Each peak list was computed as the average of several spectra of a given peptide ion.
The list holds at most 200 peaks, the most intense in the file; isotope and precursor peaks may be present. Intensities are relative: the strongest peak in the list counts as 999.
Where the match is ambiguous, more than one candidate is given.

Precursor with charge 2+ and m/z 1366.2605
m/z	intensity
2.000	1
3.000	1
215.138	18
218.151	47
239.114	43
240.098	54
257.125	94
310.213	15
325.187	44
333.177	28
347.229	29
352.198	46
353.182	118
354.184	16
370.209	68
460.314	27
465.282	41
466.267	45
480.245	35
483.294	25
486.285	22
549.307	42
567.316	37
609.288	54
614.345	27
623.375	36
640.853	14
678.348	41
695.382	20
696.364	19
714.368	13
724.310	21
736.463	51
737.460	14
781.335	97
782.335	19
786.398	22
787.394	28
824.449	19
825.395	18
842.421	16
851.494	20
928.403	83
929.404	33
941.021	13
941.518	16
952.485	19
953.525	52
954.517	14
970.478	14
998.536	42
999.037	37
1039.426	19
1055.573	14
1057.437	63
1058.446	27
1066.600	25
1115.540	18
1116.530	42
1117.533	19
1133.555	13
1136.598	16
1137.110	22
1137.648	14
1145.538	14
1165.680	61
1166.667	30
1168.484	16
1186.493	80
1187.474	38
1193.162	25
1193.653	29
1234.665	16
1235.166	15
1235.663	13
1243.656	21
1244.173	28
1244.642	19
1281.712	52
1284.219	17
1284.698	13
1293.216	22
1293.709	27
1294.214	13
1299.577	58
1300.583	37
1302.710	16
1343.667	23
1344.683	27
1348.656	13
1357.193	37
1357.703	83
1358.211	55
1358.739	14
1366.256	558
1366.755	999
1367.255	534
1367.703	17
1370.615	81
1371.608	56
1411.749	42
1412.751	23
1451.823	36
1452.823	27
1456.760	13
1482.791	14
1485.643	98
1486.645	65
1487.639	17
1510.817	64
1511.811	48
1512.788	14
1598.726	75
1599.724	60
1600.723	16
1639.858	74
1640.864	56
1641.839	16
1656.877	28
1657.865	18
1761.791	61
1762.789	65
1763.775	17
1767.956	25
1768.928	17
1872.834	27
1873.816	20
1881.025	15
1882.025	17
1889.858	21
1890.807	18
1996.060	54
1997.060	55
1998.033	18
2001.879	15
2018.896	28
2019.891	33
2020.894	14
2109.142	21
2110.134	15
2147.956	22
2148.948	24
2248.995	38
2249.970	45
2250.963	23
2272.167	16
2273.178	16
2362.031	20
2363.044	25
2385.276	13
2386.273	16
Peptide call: MVVRQPLELVDMVEKLDLYITVK
Est. probability: 0.99
Close rivals: none
Mods: none; Formula: C124H211N29O35S2; Explained intensity: 51%; Bonds covered: 18 of 22; Protein match: Small ribosomal subunit protein uS9 (rpsI, P0A7X3); Organism: Escherichia coli; Order not fixed by the main ion series: M1-R4, P6-L7
Ions assigned:
347.23 y3
460.31 y4
623.38 y5
736.46 y6
851.49 y7
1451.82 y12
954.52 y16++
486.29 b4
614.35 b5
953.53 b8
1066.60 b9
1165.68 b10
640.85 b11++
1411.75 b12
1510.82 b13
1639.86 b14
1767.96 b15
1881.03 b16
941.02 b16++
1996.06 b17
998.54 b17++
2109.14 b18
1136.60 b19++
2385.28 b20
1193.16 b20++
1243.66 b21++
1293.22 b22++
1234.67 b21-H2O++
1284.22 b22-H2O++
1284.70 b22-NH3++
1366.26 precursor++
737.46 y6 isotope
941.52 b16++ isotope
999.04 b17++ isotope
1137.11 b19++ isotope
1166.67 b10 isotope
1193.65 b20++ isotope
1235.17 b21-H2O++ isotope
1235.66 b21-H2O++ 2nd isotope
1244.17 b21++ isotope
1293.71 b22++ isotope
1294.21 b22++ 2nd isotope
1366.76 precursor++ isotope
1367.26 precursor++ 2nd isotope
1412.75 b12 isotope
1452.82 y12 isotope
1511.81 b13 isotope
1640.86 b14 isotope
1882.03 b16 isotope
1997.06 b17 isotope
1998.03 b17 2nd isotope
2110.13 b18 isotope
2386.27 b20 isotope

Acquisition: The analysed material came from Escherichia coli. Tandem mass spectra were obtained by HCD.